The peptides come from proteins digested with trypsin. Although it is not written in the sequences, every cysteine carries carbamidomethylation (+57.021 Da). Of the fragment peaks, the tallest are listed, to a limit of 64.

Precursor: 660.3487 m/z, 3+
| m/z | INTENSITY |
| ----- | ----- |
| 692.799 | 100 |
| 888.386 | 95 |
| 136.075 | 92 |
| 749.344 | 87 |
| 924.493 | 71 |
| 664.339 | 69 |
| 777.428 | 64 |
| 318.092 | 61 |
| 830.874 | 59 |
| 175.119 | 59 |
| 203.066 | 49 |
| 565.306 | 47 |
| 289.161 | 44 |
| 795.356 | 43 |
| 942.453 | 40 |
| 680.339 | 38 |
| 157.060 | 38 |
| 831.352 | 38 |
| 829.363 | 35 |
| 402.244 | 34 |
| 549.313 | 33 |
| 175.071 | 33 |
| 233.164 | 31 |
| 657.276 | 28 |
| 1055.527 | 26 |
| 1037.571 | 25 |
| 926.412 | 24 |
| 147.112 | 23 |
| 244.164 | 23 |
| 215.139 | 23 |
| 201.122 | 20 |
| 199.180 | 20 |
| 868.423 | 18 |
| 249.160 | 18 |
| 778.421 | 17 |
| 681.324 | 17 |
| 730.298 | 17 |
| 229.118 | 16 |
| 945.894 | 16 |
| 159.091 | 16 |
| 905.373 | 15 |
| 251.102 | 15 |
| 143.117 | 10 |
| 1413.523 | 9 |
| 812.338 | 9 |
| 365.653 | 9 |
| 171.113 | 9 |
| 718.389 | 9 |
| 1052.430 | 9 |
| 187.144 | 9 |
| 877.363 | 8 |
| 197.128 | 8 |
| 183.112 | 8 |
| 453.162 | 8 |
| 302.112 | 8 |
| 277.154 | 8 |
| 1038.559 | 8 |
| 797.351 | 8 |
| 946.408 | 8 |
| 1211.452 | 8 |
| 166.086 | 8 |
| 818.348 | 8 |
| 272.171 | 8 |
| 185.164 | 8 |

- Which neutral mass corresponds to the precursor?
  Mass (neutral) 1978.024 Da, computed as (m/z − 1.00728) × 3.

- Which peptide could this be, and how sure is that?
  DEKNQDVLLFIDNIFR
Confidence: 99%

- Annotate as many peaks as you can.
  175.119: y1
549.313: y4
664.339: y5
777.428: y6
924.493: y7
1037.571: y8
730.298: b6
365.653: b6++
829.363: b7
942.453: b8
1055.527: b9
812.338: b7-NH3

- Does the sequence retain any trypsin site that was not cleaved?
  1, on the C-terminal side of K3.

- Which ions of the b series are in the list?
  b6, b7, b8 and b9.